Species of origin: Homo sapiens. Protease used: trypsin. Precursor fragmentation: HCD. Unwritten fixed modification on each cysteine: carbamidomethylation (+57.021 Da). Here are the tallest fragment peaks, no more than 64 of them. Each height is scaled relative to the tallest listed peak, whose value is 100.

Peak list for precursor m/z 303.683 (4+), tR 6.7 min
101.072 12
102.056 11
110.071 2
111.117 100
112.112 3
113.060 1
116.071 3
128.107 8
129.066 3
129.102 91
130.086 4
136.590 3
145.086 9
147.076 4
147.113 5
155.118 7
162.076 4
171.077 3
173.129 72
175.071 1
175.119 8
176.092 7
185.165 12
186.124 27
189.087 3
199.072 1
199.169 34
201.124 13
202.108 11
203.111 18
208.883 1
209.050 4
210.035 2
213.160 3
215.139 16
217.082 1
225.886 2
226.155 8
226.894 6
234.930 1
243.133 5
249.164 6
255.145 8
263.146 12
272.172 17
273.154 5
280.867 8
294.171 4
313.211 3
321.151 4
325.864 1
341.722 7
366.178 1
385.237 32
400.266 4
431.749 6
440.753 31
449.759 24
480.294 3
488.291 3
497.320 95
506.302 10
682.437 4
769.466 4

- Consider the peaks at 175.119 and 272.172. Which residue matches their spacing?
  Difference 97.053, in line with proline (P) (residue mass 97.053).

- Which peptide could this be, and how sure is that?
  TVLESGKPKPR
Assignment confidence: 0.99

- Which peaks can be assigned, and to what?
  102.06 (imm. E), 136.59 (y_2++), 173.13 (a_2), 175.12 (y_1), 185.17 (VL-CO internal), 186.12 (GK internal), 189.09 (ES-CO internal), 199.07 (ES-H2O internal), 201.12 (b_2), 213.16 (VL internal), 215.14 (LE-CO internal), 217.08 (ES internal), 226.16 (KP internal), 243.13 (LE internal), 249.16 (y_4++), 255.15 (y_2-NH3), 272.17 (y_2), 273.15 (SGK internal), 313.21 (y_5++), 341.72 (y_6++), 385.24 (y_7++), 400.27 (y_3), 440.75 (y_8-H2O++), 449.76 (y_8++), 480.29 (y_4-NH3), 497.32 (y_4), 506.30 (y_9++), 682.44 (y_6), 769.47 (y_7)

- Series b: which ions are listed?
  b2.

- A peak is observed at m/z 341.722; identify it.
  The peak at m/z 341.722 is the ion y_6++, which here means the last 6 residues (GKPKPR), charge 2+.